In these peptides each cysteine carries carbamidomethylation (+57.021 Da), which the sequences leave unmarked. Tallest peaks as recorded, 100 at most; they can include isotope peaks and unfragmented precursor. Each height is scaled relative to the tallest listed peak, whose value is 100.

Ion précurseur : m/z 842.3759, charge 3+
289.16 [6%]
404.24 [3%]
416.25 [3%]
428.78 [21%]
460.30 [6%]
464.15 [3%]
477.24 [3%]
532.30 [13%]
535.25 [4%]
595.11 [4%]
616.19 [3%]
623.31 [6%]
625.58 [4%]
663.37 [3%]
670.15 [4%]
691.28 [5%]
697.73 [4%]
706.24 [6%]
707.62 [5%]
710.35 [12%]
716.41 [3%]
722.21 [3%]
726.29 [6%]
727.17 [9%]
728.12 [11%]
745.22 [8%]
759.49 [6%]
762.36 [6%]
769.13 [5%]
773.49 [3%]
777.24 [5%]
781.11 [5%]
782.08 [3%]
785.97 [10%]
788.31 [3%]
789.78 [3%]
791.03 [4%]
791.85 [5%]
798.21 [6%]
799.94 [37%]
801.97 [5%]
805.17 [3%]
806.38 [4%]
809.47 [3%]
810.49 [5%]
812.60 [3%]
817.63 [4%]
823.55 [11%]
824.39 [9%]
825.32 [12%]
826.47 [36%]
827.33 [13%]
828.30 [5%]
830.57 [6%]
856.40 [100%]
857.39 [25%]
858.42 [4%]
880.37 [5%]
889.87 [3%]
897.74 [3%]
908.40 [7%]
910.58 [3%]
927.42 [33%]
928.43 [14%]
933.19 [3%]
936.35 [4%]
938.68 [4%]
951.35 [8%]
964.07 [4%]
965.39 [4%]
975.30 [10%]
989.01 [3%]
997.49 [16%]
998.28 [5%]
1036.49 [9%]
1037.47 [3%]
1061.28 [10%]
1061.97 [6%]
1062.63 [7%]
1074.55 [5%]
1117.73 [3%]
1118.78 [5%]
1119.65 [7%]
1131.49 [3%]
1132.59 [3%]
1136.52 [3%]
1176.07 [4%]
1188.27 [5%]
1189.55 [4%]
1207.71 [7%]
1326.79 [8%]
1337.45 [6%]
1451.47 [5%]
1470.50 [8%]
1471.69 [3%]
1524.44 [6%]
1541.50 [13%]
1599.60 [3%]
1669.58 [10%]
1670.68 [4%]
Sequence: KYGQDACNVGDEGGFAPNIQDNR
Estimated confidence: 99%
Close rivals: none in contention
Elemental formula: C104H157N33O39S
Calculated mass: 2524.1037 Da
Precursor mass error: +0.9 ppm
Intensity explained: 52%
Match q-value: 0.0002
Precursor neutral mass: 2524.106 Da
Stretches of unproven order: K1-Y2, G3-Q4, D5-A6, N8-V9, G10-E12, N18-I19
Ions assigned:
289.16 y2
404.24 y3
532.30 y4
759.49 y6
856.40 y7
428.78 y7^2+
927.42 y8
1074.55 y9
1131.49 y10
1117.73 y21^2+
477.24 b4
663.37 b6
823.55 b7
1036.49 b9
1337.45 b12
1451.47 b14
726.29 b14^2+
799.94 b15^2+
1669.58 b16
997.49 b19^2+
1061.28 b20^2+
1176.07 b22^2+
785.97 y15-H2O^2+
826.47 b16-H2O^2+
857.39 y7 isotope
928.43 y8 isotope
1037.47 b9 isotope
1670.68 b16 isotope

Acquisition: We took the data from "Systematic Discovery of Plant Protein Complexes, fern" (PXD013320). The sample material stems from Ceratopteris richardii. Conditions of this sample: run type: fraction series; material: frond extract; extract: native extract, size exclusion chromatography. Peptides were generated by digestion with trypsin. MS used: Orbitrap Fusion. Fragment masses are of low resolution, good to about 0.5 m/z.